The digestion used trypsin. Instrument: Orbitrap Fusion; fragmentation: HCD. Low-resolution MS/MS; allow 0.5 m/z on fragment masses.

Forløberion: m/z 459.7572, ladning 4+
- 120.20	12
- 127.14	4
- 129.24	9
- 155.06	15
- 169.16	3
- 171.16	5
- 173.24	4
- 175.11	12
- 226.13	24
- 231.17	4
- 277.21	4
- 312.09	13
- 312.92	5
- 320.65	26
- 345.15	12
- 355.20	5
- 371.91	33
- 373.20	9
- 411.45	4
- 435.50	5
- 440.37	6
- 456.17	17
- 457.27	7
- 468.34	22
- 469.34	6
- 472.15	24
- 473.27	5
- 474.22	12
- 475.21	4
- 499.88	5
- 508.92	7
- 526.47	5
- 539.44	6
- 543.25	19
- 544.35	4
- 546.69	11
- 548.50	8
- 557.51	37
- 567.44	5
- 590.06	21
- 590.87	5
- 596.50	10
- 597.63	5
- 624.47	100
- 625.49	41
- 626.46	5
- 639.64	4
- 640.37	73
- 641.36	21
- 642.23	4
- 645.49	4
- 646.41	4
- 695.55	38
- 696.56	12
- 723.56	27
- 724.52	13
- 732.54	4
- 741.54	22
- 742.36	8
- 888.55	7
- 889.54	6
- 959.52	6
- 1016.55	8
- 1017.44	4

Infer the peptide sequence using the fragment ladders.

Neutral mass 1835.000 Da (precursor m/z 459.7572, 4+).

From the C-terminus, the y series, with water plus one proton (19.018) as its origin:
y1 175.11: +156.09 = R
y2 312.09: +136.98 = H
y3 472.15: +160.06 = C(+57.02)
y4 543.25: +71.10 = A
y5 640.37: +97.12 = P
y7 888.55: +248.18 = a mass that would fit F + T, or M(+15.99) + T
y8 959.52: +70.97 = A
y9 1016.55: +57.03 = G
Difference between MH+ and the last y ion: 819.46 = a gap of unknown composition

b ladder, starting at 1.007 for a proton, read from the N-terminus:
b? 355.20: +354.19 = a gap of unknown composition
b? 468.34: +113.14 = L/I
b? 567.44: +99.10 = V
b? 624.47: +57.03 = G
b? 723.56: +99.09 = V

b 723.56 plus y 1016.55 differs from the neutral mass plus two protons by 96.90 = P

Putting the steps together: <gap 354.19>LVGVPGA<gap 248.18>PAC(cam)HR. This is not a full sequence. Leu and Ile weigh the same, so both are written L.

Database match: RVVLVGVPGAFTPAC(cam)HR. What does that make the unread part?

354.19 = RVV (calculated 354.238)
248.18 = FT (calculated 248.116)
The whole peptide comes to 1834.999 Da, against 1835.000 measured.

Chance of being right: 99%
Annotation: imm(F) (120.20) | y1 (175.11) | y2 (312.09) | y8³⁺ or y5²⁺ (320.65) | b3 (355.20) | y10³⁺ (371.91) | b4 (468.34) | b4 M+1 (469.34) | y3 (472.15) | y3 M+1 (473.27) | y9²⁺ (508.92) | y4 (543.25) | y4 M+1 (544.35) | b11²⁺ or y10-H2O²⁺ (548.50) | y10²⁺ (557.51) | b5 (567.44) | b12-H2O²⁺ (590.06) | a6 (596.50) | b6 (624.47) | b6 M+1 (625.49) | y5 (640.37) | y5 M+1 (641.36) | a7 (695.55) | b7 (723.56) | b7 M+1 (724.52) | y14²⁺ or y6 (741.54) | y7 (888.55) | y8 (959.52) | y9 (1016.55) | y9 M+1 (1017.44)